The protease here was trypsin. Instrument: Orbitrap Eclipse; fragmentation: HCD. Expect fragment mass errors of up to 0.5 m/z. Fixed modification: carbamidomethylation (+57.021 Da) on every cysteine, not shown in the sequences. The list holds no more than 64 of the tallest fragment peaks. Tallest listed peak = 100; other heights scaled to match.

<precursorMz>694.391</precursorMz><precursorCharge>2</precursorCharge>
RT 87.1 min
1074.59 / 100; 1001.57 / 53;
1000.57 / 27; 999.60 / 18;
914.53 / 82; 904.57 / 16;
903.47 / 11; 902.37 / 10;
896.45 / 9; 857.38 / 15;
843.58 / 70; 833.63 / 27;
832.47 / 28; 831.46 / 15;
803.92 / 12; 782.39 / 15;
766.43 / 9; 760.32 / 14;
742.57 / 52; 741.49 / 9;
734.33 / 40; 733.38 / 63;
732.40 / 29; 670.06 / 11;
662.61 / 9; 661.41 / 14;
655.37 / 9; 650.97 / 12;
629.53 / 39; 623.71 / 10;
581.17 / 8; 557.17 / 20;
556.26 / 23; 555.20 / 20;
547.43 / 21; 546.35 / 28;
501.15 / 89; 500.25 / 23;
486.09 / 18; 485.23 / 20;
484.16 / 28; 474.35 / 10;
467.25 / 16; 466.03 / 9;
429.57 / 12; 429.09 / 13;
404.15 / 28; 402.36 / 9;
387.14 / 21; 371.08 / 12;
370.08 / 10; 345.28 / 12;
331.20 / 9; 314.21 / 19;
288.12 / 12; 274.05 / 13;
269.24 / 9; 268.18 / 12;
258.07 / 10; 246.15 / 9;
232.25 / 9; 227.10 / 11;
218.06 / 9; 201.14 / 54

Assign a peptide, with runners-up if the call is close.
SLLCATLQNVLR (0.99)

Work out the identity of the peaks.
- 1074.59: y9+
- 501.15: y4+
- 914.53: y8+
- 843.58: y7+
- 201.14: b2+
- 1001.57: b9+
- 742.57: y6+
- 629.53: y5+
- 314.21: b3+
- 650.97: y11++
- 288.12: y2+
- 474.35: b4+
- 741.49: b7-H2O+

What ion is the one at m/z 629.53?
The peak at m/z 629.53 is the ion y5+, which here means the last 5 residues (QNVLR), charge 1+.